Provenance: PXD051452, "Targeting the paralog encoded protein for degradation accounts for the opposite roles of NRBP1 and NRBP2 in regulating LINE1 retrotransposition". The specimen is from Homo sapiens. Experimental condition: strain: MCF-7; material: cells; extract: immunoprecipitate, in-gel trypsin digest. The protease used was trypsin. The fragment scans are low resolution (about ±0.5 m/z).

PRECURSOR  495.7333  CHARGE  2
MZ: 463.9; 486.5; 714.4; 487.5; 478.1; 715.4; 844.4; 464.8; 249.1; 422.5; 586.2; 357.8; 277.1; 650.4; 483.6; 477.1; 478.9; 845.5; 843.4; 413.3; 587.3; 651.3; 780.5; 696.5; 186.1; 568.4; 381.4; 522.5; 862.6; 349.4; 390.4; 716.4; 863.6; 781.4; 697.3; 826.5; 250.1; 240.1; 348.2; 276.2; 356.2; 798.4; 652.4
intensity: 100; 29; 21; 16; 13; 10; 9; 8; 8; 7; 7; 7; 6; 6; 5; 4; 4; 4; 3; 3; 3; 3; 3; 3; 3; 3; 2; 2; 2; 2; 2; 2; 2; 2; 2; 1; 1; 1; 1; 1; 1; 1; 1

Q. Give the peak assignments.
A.
  249.1 a2+
  276.2 y2+
  277.1 b2+
  357.8 y5++
  486.5 precursor-H2O++
  568.4 y4-H2O+
  586.2 y4+
  587.3 y4+ isotope
  696.5 y5-H2O+
  714.4 y5+
  843.4 y6+
  844.4 b6+
  845.5 b6+ isotope

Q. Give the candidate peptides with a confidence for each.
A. FEKM[Oxidation]YEK (almost certain)